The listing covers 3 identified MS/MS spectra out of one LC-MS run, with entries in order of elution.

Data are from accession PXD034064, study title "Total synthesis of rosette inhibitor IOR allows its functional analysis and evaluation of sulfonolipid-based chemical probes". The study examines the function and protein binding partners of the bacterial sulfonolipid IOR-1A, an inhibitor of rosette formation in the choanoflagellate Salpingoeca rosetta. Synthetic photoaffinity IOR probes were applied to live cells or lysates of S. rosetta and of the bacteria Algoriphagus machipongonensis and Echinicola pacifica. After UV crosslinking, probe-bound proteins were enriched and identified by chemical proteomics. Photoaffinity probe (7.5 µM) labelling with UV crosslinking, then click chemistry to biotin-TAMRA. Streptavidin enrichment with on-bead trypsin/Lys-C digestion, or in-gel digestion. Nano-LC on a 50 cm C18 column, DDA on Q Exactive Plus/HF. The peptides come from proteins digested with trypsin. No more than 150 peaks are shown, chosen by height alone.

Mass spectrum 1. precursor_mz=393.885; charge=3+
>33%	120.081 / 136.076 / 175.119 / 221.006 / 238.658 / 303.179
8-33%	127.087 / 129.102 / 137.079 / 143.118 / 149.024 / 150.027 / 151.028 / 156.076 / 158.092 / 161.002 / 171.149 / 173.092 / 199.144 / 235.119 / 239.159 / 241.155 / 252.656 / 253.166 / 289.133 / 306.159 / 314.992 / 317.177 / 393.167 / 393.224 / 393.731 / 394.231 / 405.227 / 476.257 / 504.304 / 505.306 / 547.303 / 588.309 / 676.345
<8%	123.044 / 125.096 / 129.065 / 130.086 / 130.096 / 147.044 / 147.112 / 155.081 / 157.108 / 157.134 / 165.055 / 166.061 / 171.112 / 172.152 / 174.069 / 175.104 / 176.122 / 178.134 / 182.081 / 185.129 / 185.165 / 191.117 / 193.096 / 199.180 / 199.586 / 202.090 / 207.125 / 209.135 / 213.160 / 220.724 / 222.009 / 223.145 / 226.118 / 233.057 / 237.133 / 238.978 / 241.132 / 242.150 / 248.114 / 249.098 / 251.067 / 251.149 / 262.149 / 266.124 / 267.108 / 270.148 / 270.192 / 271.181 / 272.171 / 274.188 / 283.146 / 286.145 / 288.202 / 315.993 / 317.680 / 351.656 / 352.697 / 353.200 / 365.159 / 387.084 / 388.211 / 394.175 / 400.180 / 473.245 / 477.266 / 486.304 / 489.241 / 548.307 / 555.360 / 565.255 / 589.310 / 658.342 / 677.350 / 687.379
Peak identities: 175.119 is y1 +R | 306.159 is y2 +M | 405.227 is y3 +V | 547.303 is y5 +AA | 676.345 is y6 +E | 270.192 is b2 +LR | 504.304 is b4 +PH | 252.656 is b4²⁺ | 317.177 is b5²⁺ +E | 352.697 is b6²⁺ +A | 388.211 is b7²⁺ +A | 157.108 is y1-H2O | 158.092 is y1-NH3 | 289.133 is y2-NH3 | 253.166 is b2-NH3 | 127.087 is b2-NH3²⁺ | 242.150 is internal AAV | 176.122 is y1 iso1 | 317.680 is b5²⁺ iso1 | 353.200 is b6²⁺ iso1 | 505.306 is b4 iso1 | 548.307 is y5 iso1 | 677.350 is y6 iso1
Candidate sequences: {"LRPHEAAVMR": "99%"}
Calculated monoisotopic mass: 1178.6342 Da
Backbone bonds with an ion: 7 of 9
Precursor neutral mass: 1178.633 Da
Residues whose order the peaks leave open: L1-R2, P3-H4

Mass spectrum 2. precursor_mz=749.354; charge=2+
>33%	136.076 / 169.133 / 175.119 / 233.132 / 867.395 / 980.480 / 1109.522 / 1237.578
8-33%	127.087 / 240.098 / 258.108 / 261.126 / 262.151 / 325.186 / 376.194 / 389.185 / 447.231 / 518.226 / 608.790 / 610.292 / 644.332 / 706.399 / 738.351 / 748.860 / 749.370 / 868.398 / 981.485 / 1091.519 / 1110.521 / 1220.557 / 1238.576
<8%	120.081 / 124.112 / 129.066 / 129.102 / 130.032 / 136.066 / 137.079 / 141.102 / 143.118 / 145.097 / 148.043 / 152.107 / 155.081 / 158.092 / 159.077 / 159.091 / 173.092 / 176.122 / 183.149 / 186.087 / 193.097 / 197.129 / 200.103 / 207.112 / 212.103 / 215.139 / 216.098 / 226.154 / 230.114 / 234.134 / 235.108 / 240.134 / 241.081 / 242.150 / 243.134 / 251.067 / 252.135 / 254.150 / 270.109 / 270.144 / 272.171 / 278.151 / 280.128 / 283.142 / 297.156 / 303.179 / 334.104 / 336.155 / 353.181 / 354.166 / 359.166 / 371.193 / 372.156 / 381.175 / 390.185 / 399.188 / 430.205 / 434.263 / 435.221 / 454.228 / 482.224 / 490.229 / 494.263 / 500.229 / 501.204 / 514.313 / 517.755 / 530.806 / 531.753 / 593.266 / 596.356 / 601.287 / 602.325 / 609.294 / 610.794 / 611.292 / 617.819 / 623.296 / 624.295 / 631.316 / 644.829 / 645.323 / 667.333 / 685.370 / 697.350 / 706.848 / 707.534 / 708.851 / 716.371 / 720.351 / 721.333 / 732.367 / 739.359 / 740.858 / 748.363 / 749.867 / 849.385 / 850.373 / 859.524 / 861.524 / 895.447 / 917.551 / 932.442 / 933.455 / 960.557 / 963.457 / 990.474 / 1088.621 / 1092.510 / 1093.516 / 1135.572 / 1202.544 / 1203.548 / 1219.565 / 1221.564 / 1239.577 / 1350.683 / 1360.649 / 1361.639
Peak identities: 175.119 is y1 +R | 262.151 is y2 +S | 376.194 is y3 +N | 447.231 is y4 +A | 610.292 is y5 +Y | 738.351 is y6 +Q | 867.395 is y7 +E | 980.480 is y8 +I | 1109.522 is y9 +E | 1237.578 is y10 +Q | 261.126 is b2 +M(ox)I | 389.185 is b3 +Q | 518.226 is b4 +E | 631.316 is b5 +I | 158.092 is y1-NH3 | 359.166 is y3-NH3 | 430.205 is y4-NH3 | 593.266 is y5-NH3 | 849.385 is y7-H2O | 850.373 is y7-NH3 | 963.457 is y8-NH3 | 1091.519 is y9-H2O | 1219.565 is y10-H2O | 1220.557 is y10-NH3 | 197.129 is b2-CH4SO | 325.186 is b3-CH4SO | 372.156 is b3-NH3 | 454.228 is b4-CH4SO | 501.204 is b4-NH3 | 233.132 is a2 | 490.229 is a4 | 186.087 is internal AN | 207.112 is internal YA-CO | 215.139 is internal EI-CO | 230.114 is internal QE-CO | 235.108 is internal YA | 240.098 is internal QE-H2O | 242.150 is internal IQ | 243.134 is internal EI | 258.108 is internal QE | 353.181 is internal IQE-H2O | 371.193 is internal IQE | 136.076 is immonium Y | 137.079 is immonium Y iso1 | 176.122 is y1 iso1 | 234.134 is a2 iso1 | 390.185 is b3 iso1 | 611.292 is y5 iso1 | 739.359 is y6 iso1 | 868.398 is y7 iso1 | 981.485 is y8 iso1 | 1110.521 is y9 iso1 | 1221.564 is y10-NH3 iso1 | 1238.576 is y10 iso1 | 1239.577 is y10 iso2
Candidate sequences: {"M(ox)IQEIEQYANSR": "99%"}
Calculated monoisotopic mass: 1496.6929 Da
Backbone bonds with an ion: 10 of 11
Precursor neutral mass: 1496.693 Da
Residues whose order the peaks leave open: M1-I2

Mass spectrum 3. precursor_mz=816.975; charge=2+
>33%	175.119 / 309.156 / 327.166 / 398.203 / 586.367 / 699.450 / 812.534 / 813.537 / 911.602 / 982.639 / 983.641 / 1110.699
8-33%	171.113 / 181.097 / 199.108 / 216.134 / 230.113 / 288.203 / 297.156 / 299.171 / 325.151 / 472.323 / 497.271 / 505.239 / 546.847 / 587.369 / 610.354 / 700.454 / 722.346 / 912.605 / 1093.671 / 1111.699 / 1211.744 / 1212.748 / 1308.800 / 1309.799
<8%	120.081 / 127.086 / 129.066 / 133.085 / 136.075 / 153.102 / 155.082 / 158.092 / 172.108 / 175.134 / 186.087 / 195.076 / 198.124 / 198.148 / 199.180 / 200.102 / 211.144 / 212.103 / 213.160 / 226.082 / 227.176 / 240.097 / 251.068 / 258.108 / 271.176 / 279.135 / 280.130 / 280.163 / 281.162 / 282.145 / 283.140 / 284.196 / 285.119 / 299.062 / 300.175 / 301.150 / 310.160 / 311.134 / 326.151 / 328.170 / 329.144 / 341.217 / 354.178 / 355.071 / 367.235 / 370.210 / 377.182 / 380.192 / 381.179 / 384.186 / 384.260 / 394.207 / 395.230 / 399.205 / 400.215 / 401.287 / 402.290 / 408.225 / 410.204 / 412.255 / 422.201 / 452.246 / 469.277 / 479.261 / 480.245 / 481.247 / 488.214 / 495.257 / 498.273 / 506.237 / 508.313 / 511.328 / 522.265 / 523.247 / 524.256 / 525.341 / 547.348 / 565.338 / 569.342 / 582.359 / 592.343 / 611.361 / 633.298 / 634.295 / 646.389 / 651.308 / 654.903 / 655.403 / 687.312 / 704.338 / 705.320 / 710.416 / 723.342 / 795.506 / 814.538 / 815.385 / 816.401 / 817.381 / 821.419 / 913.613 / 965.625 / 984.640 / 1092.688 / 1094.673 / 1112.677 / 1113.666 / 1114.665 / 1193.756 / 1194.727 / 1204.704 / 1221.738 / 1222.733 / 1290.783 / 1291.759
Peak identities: 175.119 is y1 +R | 288.203 is y2 +L | 401.287 is y3 +L | 472.323 is y4 +A | 586.367 is y5 +N | 699.450 is y6 +I | 812.534 is y7 +L | 911.602 is y8 +V | 982.639 is y9 +A | 1110.699 is y10 +Q | 1211.744 is y11 +T | 1308.800 is y12 +P | 654.903 is y12²⁺ | 226.082 is b2 +(pyro)-QN | 325.151 is b3 +V | 422.201 is b4 +P | 523.247 is b5 +T | 651.308 is b6 +Q | 722.346 is b7 +A | 821.419 is b8 +V | 158.092 is y1-NH3 | 271.176 is y2-NH3 | 384.260 is y3-NH3 | 569.342 is y5-NH3 | 795.506 is y7-NH3 | 1093.671 is y10-NH3 | 1194.727 is y11-NH3 | 1290.783 is y12-H2O | 646.389 is y12-NH3²⁺ | 505.239 is b5-H2O | 633.298 is b6-H2O | 704.338 is b7-H2O | 705.320 is b7-NH3 | 297.156 is a3 | 394.207 is a4 | 495.257 is a5 | 171.113 is internal AV | 172.108 is internal QA-CO | 181.097 is internal PT-H2O | 186.087 is internal NA | 199.108 is internal PT | 199.180 is internal LI-CO | 200.102 is internal QA | 212.103 is internal TQ-H2O | 213.160 is internal VL | 227.176 is internal LI | 230.113 is internal TQ | 283.140 is internal TQA-H2O | 284.196 is internal AVL | 299.171 is internal QAV | 301.150 is internal TQA | 309.156 is internal PTQ-H2O | 327.166 is internal PTQ | 341.217 is internal LIN | 398.203 is internal PTQA | 412.255 is internal QAVL | 497.271 is internal PTQAV | 610.354 is internal PTQAVL | 300.175 is internal QAV iso1 | 310.160 is internal PTQ-H2O iso1 | 326.151 is b3 iso1 | 328.170 is internal PTQ iso1 | 399.205 is internal PTQA iso1 | 402.290 is y3 iso1 | 498.273 is internal PTQAV iso1 | 587.369 is y5 iso1 | 611.361 is internal PTQAVL iso1 | 655.403 is y12²⁺ iso1 | 700.454 is y6 iso1 | 813.537 is y7 iso1 | 814.538 is y7 iso2 | 912.605 is y8 iso1 | 913.613 is y8 iso2 | 983.641 is y9 iso1 | 984.640 is y9 iso2 | 1094.673 is y10-NH3 iso1 | 1111.699 is y10 iso1 | 1212.748 is y11 iso1 | 1309.799 is y12 iso1
Candidate sequences: {"(pyro)-QNVPTQAVLINALLR": "99%"}
Calculated monoisotopic mass: 1631.9359 Da
Backbone bonds with an ion: 13 of 14
Precursor neutral mass: 1631.935 Da
Residues whose order the peaks leave open: Q1-N2